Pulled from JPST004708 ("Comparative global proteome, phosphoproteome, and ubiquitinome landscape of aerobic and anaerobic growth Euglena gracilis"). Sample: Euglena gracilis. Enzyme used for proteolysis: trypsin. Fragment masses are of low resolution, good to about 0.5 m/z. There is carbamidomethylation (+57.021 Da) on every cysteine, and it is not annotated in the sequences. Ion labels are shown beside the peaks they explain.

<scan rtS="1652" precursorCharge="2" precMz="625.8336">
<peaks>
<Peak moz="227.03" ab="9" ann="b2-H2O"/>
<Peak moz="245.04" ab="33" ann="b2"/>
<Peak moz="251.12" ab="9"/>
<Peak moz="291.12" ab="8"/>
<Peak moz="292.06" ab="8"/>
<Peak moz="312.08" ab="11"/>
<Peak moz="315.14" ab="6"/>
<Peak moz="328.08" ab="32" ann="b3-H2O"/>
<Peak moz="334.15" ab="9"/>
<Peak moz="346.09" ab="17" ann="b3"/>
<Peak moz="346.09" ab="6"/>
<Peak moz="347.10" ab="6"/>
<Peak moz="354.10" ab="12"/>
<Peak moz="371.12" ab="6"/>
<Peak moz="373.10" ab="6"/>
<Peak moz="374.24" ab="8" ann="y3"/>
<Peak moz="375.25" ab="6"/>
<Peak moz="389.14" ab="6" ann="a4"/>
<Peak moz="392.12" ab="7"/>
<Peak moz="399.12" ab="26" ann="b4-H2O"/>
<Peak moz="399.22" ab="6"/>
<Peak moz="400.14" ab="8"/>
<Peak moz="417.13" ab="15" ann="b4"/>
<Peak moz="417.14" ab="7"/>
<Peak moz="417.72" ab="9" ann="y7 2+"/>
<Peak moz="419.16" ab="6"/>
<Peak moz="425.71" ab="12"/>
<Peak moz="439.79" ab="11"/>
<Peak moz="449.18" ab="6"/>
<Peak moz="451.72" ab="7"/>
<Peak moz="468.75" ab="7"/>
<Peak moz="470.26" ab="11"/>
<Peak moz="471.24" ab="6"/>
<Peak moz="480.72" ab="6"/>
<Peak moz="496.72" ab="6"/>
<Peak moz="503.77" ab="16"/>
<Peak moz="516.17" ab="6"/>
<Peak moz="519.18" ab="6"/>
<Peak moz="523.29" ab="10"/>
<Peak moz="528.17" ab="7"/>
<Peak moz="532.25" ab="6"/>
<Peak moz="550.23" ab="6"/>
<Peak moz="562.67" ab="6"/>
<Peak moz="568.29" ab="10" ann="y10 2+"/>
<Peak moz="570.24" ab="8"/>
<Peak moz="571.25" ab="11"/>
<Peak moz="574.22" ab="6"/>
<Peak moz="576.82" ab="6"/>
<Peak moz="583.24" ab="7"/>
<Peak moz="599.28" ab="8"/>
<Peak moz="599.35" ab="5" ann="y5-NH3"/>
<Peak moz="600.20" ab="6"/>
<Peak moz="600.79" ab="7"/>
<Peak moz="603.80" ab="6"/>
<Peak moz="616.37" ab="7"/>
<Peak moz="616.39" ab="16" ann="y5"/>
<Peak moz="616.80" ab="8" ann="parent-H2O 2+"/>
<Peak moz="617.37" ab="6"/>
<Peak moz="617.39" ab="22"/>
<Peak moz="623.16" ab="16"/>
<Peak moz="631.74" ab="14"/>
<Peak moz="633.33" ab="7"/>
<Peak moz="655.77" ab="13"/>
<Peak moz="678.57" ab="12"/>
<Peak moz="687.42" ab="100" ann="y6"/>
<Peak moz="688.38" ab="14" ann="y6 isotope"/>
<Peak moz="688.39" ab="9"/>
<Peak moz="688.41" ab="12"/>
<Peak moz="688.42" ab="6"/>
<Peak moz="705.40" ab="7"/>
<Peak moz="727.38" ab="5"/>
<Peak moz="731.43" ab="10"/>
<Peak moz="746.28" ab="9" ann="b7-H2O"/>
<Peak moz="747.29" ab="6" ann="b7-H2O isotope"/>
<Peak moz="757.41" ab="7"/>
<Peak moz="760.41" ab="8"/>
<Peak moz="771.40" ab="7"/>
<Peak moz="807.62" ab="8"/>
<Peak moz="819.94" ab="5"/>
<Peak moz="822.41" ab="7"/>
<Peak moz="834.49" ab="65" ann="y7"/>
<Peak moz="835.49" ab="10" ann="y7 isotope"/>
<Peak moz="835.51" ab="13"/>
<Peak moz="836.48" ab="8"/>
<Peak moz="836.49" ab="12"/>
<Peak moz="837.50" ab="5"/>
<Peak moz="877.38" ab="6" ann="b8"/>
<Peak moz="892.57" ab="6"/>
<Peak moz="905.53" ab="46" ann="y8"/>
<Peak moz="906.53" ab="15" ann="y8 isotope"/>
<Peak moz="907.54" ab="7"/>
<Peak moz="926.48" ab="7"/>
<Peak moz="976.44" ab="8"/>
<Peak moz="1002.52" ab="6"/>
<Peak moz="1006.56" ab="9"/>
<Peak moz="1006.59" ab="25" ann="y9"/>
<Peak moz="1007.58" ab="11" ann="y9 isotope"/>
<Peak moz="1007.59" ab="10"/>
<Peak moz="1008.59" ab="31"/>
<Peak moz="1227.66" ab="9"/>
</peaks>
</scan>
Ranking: {"DETAFAELKVK": "99%"}
Modifications: none
Theoretical neutral mass: 1249.6554 Da
Bond coverage: 7 of 10
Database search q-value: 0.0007
Protein match: Chloroplast light-harvesting complex II protein Lhcbm3 (A4QPH9)
Observed mass: 1249.653 Da